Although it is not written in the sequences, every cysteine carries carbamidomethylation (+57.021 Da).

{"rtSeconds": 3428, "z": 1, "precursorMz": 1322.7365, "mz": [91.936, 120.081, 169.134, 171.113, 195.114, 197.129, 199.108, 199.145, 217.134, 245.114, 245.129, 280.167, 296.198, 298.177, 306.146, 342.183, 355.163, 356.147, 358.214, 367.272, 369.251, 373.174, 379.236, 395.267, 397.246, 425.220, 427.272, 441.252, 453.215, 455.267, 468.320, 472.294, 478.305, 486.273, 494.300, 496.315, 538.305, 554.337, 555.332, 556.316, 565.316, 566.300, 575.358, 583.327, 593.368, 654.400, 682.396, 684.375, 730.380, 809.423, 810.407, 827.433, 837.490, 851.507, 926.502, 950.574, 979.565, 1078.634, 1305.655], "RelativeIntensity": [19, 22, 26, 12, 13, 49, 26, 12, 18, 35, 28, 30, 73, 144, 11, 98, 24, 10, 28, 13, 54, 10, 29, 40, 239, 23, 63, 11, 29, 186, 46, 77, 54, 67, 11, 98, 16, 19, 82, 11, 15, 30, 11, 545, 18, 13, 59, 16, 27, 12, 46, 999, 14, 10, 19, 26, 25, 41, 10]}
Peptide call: TPVVVPPFLQPE
Reliability: very high
Next best: none in contention
PTMs: none
Error: +0.8 ppm
Explained intensity: 82%
Cleavages seen: 8 of 11
From protein: Beta-casein (CSN2, P02666)
Protein positions: 95-106
Organism: Bos taurus
Precursor neutral mass: 1321.729 Da
Order taken from the database: T1-P2, P7-F8, P11-E12
Assignments:
imm(F): 120.081
int. PV-CO: 169.134
a_2: 171.113
int. PP: 195.114
int. PV: 197.129
b_2: 199.108
int. VV: 199.145
int. PF-CO: 217.134
y_2: 245.114
int. PF: 245.129
int. PVV: 296.198
b_3: 298.177
int. PPF: 342.183
y_3-H2O: 355.163
int. PFL: 358.214
a_4: 369.251
y_3: 373.174
int. PVVV: 395.267
b_4: 397.246
int. VPPF: 441.252
int. PPFL: 455.267
a_5: 468.320
int. PFLQ: 486.273
b_5: 496.315
b_6-H2O: 575.358
int. PPFLQ: 583.327
b_6: 593.368
y_6: 730.380
y_7-H2O: 809.423
y_7-NH3: 810.407
y_7: 827.433
b_8: 837.490
y_8: 926.502
b_9: 950.574
b_10: 1078.634

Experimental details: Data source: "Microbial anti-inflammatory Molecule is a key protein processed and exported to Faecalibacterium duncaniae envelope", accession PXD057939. The sample was obtained from Faecalibacterium duncaniae. The study characterises the localisation and processing of the anti-inflammatory protein MAM in Faecalibacterium duncaniae A2-165. Culture supernatant peptides were sampled across growth (6, 9, 18, 25 h; four replicate cultures), and envelope and cytoplasmic fractions and a LiCl surface extract were profiled by proteomics. Conditions of this sample: strain: A2-165; medium: BHIS-GAC (brain heart infusion, yeast extract, glucose, acetate, cysteine); material: culture supernatant; extract: Oasis HLB solid-phase extraction, 10 kDa filtrate (peptides); time: 25 h (late stationary phase). No protease digestion was performed before the peptides were measured. Acquisition details: instrument Orbitrap Fusion Lumos, fragmentation HCD.